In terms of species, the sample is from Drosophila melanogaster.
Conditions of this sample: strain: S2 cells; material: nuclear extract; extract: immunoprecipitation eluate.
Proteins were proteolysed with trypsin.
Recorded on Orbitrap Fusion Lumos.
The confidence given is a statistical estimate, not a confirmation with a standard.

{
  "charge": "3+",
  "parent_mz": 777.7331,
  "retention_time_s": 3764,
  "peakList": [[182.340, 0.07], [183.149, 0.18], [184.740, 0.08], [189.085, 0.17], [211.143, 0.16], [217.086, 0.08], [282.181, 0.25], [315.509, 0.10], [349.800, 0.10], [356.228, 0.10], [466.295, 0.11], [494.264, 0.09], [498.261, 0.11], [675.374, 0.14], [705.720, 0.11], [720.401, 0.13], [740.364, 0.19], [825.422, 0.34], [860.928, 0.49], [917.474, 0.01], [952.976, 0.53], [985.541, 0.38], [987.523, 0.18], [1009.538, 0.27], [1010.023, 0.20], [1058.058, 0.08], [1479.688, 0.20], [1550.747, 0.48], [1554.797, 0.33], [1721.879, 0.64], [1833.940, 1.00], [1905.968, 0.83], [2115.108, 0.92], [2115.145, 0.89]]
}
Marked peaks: y8 (987.523); y8++ (494.264); y12 (1479.688); y12++ (740.364); y13 (1550.747); y14++ (825.422); y15++ (860.928); y16 (1833.940); y16++ (917.474); y17++ (952.976); y18++ (1009.538); y19 (2115.108); y19++ (1058.058); b2 (217.086); b5 (498.261); a2 (189.085); internal PL-CO (183.149); internal PL (211.143); internal PLA (282.181)
Candidate sequences:
#1 SEPLAIAVATEFDAQKENIER, probability 90%
Modified residues: none; Elemental formula: C101H163N27O36; Calculated monoisotopic mass: 2330.1754 Da; Backbone bonds with an ion: 9 of 20; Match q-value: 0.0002; Protein: GM08665p (l(2)k14505, Q8T3M6); Protein positions: 74-94